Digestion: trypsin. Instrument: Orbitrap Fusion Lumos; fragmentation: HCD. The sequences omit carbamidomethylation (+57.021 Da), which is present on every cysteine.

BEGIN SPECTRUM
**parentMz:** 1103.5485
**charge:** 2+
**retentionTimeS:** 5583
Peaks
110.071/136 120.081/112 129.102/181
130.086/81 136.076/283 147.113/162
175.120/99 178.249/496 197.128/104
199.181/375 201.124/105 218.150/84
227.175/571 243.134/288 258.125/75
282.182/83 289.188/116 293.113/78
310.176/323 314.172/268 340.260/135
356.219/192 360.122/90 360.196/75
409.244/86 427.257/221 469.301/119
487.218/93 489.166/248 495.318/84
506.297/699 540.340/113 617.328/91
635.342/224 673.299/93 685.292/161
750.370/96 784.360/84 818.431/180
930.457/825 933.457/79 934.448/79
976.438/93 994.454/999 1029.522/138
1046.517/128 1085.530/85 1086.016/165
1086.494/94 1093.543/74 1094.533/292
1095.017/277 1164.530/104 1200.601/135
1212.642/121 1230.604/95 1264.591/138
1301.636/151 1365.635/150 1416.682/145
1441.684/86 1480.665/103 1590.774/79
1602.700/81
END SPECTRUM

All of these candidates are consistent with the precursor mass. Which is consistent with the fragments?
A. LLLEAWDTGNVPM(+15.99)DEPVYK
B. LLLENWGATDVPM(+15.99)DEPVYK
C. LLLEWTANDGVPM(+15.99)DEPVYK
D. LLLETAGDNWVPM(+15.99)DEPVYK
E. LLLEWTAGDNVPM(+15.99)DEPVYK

A, that is, LLLEAWDTGNVPM(+15.99)DEPVYK. Totals of matched b and y ions: 14 for A, 12 for B, 12 for C, 12 for D and 12 for E.

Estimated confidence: very likely, 90%
Fragment matches:
m/z 994.454: y8+
m/z 930.457: y8-CH4SO+
m/z 506.297: y4+
m/z 227.175: b2+
m/z 199.181: a2+
m/z 310.176: y2+
m/z 1094.533: parent-H2O++
m/z 243.134: LE internal
m/z 136.076: imm. Y
m/z 1095.017: parent-NH3++
m/z 314.172: LEA internal
m/z 489.166: PM(+15.99)DE internal
m/z 635.342: y5+
m/z 427.257: LLEA internal
m/z 356.219: LLE internal
m/z 129.102: y1-H2O+
m/z 147.113: y1+
m/z 1301.636: y12-CH4SO+
m/z 1365.635: y12+
m/z 1029.522: y9-CH4SO+
m/z 1264.591: y11+
m/z 340.260: b3+
m/z 469.301: b4+
m/z 540.340: b5+
m/z 197.128: VP internal
m/z 1480.665: y13+
m/z 750.370: y6+
m/z 976.438: y8-H2O+
m/z 617.328: y5-H2O+
m/z 360.122: PM(+15.99)D internal
m/z 409.244: y3+
m/z 130.086: y1-NH3+
m/z 258.125: AW internal